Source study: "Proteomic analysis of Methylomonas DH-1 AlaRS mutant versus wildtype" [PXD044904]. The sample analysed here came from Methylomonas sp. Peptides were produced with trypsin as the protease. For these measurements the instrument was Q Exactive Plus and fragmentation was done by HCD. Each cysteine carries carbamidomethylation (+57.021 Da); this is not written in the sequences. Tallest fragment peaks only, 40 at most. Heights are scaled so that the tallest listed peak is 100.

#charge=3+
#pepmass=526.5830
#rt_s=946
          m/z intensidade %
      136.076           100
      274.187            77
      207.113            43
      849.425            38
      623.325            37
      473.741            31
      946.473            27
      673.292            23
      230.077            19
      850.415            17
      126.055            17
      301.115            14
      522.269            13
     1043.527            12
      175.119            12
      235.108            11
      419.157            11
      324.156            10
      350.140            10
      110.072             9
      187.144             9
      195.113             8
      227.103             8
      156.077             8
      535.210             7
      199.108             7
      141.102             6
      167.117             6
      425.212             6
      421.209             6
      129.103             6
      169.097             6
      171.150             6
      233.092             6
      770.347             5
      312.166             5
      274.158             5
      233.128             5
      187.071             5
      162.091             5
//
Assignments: 175.12: y1 +R, 274.19: y2 +V, 195.11: y3^2 +D, 623.33: y5 +PH, 312.17: y5^2, 849.43: y7 +PE, 425.21: y7^2, 946.47: y8 +P, 473.74: y8^2, 1043.53: y9 +P, 522.27: y9^2, 235.11: b2 +YA, 350.14: b3 +D, 535.21: b5 +NA, 207.11: a2, 141.10: int. AP-CO, 169.10: int. AP, 187.07: int. AD, 199.11: int. PE-CO, 227.10: int. PE, 230.08: int. DN, 301.12: int. ADN, 324.16: int. PPE, 421.21: int. PPPE, 673.29: int. PPEPHD, 110.07: Imm-H, 136.08: Imm-Y
Sequence: YADNAPPPEPHDVR
Certainty: 0.99
Elemental formula: C69H100N20O23 | Monoisotopic mass: 1576.7270 Da | Intensity explained: 84% | Cleavages seen: 9 of 13 | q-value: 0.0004 | Protein match: site-specific DNA-methyltransferase (adenine-specific) (A1356_22600, A0AA91DG87)